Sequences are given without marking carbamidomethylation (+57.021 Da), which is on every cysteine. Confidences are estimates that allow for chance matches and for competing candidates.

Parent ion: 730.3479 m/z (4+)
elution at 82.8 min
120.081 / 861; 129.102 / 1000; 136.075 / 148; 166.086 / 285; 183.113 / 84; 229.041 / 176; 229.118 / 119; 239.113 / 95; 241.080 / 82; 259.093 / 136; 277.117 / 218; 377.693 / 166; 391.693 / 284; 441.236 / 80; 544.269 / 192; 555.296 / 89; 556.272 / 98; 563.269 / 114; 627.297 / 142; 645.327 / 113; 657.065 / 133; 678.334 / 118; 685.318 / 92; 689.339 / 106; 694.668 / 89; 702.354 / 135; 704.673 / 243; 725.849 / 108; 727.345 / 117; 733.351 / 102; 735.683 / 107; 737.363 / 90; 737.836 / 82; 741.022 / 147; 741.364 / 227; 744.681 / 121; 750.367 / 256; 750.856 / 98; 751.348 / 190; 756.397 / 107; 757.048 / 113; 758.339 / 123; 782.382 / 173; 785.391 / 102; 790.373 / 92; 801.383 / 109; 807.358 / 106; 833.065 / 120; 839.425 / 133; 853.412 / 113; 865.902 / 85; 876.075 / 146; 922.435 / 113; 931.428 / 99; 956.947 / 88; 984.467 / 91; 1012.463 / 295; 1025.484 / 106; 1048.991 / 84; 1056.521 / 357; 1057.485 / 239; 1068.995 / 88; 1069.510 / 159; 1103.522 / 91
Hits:
1) KATAGDTHLGGEDFDNRLVNHFVEEF [90%]
Calculated monoisotopic mass: 2917.3631 Da; From protein: Heat shock 70 kDa protein 1A (HSPA1A, P0DMV8); Protein positions: 220-245; Taxon: Homo sapiens
Assigned peaks:
ion	m/z
immonium F	120.081
b20^2+	1056.521
y17^2+	1012.463
y1	166.086
b8^2+	391.693
b21^3+	750.367
b20^3+	704.673
y2-H2O	277.117
b6	544.269
y12-NH3^2+	751.348
b8	782.382
b13^2+	627.297
internal EE	259.093
y11^2+	702.354
b15^2+	758.339
internal VE	229.118
b7	645.327
parent-H2O^4+	725.849
y6	807.358
y12-H2O^2+	750.856
internal TH	239.113
y18^2+	1068.995
b2-NH3	183.113
internal EE-H2O	241.080

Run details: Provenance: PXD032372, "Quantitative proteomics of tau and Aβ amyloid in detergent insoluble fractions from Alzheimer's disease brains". Origin (species): Homo sapiens. Recorded for this sample: material: frontal cortex; clinical group: Alzheimer's disease. Proteolysis was carried out with Lys-N. Mass spectrometer Orbitrap Eclipse, fragmentation HCD.